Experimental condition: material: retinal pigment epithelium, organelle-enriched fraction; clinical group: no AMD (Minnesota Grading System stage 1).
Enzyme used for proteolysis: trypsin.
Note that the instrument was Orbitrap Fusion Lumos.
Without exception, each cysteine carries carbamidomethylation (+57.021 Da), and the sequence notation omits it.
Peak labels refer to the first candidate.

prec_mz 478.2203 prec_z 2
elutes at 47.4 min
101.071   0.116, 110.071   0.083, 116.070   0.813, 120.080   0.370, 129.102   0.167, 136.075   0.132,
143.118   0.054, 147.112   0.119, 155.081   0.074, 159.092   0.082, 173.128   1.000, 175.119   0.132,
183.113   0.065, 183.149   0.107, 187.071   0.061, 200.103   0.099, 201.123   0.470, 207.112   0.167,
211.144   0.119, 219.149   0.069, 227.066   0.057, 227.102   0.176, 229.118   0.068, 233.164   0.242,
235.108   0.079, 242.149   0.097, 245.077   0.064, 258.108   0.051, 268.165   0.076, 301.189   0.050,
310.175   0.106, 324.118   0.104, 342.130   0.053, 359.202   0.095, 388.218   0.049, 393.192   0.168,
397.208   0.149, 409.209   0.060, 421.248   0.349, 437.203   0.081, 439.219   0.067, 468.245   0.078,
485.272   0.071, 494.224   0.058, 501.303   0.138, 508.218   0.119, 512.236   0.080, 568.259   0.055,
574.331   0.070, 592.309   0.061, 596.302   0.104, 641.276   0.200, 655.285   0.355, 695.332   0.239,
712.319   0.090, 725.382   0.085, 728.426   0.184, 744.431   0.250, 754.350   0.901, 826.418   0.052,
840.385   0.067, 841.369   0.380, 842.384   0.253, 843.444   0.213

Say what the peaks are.
y1+ +P at 116.070, b2+ +ED at 245.077, b3+ +P at 342.130, b5+ +LG at 512.236, b6+ +E at 641.276, b7+ +A at 712.319, b8+ +Q at 840.385, y2-NH3+ at 227.102, y6-H2O+ at 596.302, b2-H2O+ at 227.066, b3-H2O+ at 324.118, b4-H2O+ at 437.203, b5-H2O+ at 494.224, imm. Q at 101.071

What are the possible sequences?
EDPLGEAQP
Confidence in the match: very high
Lower-ranked matches: none

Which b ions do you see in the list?
b2, b3, b5, b6, b7 and b8.

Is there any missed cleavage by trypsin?
No.

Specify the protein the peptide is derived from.
Inositol polyphosphate 5-phosphatase K (INPP5K, Q9BT40), residues 438 to 446.

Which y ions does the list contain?
y1.